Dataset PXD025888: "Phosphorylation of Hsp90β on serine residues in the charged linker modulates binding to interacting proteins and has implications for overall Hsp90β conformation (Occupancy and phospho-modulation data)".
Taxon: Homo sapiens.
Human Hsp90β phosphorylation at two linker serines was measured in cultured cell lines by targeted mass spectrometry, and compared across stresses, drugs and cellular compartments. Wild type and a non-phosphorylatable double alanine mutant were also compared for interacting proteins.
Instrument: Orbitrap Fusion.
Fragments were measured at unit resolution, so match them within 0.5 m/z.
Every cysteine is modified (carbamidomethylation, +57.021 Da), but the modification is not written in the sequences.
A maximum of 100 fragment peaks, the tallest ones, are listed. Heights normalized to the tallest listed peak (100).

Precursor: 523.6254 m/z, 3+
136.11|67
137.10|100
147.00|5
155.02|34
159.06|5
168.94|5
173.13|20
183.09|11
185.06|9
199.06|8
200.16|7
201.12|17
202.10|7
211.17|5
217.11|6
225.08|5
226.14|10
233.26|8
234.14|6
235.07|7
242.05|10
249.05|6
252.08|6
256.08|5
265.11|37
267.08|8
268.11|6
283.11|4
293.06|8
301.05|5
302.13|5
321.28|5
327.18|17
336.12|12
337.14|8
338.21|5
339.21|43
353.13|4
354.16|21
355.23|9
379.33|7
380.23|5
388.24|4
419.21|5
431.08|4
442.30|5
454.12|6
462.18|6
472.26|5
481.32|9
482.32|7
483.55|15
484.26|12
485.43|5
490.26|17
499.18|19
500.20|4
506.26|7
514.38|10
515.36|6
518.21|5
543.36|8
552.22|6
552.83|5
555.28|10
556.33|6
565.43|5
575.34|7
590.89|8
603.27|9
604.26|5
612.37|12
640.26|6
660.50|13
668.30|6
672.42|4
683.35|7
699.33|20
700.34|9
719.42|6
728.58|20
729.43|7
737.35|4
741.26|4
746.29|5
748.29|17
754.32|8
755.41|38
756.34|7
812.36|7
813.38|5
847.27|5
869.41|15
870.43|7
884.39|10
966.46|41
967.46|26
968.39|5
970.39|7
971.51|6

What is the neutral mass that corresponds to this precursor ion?
A neutral mass of 1567.854 Da follows from (m/z − 1.00728) × 3.

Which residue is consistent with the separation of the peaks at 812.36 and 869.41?
The match is glycine (G): gap 57.05, residue mass 57.02.

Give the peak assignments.
137.10 = y1-H2O | 155.02 = y1 | 226.14 = y2 | 327.18 = y3 | 483.55 = y10^2 | 499.18 = y5 | 500.20 = y5 13C | 552.22 = y11^2 | 555.28 = b11-H2O^2 | 603.27 = b5 | 612.37 = y6 | 660.50 = y13^2 | 699.33 = y7 | 728.58 = y14^2 | 812.36 = y8 | 869.41 = y9 | 966.46 = y10 | 967.46 = y10 13C

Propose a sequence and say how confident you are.
IK(+8)SEHPGLSIGDTAK(+8), secure

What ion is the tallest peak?
m/z 137.10: y1-H2O, the last residue (K), charge 1+ after loss of water.

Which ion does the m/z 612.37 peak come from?
m/z 612.37 is labelled y6, which refers to the last 6 residues (IGDTAK), charge 1+.